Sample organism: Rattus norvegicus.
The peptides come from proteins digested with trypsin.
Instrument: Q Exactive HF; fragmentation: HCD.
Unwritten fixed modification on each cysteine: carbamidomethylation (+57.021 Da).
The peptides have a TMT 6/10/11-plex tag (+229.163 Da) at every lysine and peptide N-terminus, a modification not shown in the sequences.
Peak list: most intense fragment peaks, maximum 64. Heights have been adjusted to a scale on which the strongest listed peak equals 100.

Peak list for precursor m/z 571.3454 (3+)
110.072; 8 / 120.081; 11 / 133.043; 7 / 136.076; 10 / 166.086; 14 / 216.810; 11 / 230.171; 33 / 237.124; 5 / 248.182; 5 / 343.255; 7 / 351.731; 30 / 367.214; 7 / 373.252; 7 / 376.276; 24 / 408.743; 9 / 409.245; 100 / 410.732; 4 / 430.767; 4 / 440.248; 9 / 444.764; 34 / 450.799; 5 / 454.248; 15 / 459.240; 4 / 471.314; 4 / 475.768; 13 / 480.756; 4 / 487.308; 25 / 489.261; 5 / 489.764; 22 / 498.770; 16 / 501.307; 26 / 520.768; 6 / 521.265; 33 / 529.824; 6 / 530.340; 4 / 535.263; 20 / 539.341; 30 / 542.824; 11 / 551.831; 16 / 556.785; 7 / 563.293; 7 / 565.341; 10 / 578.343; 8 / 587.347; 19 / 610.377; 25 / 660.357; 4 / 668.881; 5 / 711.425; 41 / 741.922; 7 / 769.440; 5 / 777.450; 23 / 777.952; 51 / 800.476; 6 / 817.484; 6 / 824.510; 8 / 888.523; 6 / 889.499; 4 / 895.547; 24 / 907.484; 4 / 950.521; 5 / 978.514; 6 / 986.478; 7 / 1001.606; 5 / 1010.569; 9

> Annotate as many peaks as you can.
376.276: y1 +K | 539.341: y2 +Y | 610.377: y3 +A | 711.425: y4 +T | 824.510: y5 +I | 895.547: y6 +A | 1010.569: y7 +D | 351.731: b2^2 +KD | 817.484: b3 +D | 409.245: b3^2 | 888.523: b4 +A | 444.764: b4^2 | 1001.606: b5 +I | 501.307: b5^2 | 551.831: b6^2 +T | 587.347: b7^2 +A | 668.881: b8^2 +Y | 542.824: b6-18^2 | 578.343: b7-18^2 | 565.341: parent-18^3 | 136.076: immonium Y | 230.171: whole tag

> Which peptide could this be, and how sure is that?
KDDAITAYK
ID confidence: 99%

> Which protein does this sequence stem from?
Polymerase delta-interacting protein 3 (Poldip3, A6HT84), residues 324 to 332.

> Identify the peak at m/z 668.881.
At m/z 668.881: b8^2, corresponding to the first 8 residues (KDDAITAY), charge 2+.

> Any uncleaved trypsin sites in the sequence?
1: after K1.

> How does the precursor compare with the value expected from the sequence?
Against the calculated m/z of 571.3448, the error is +1.1 ppm.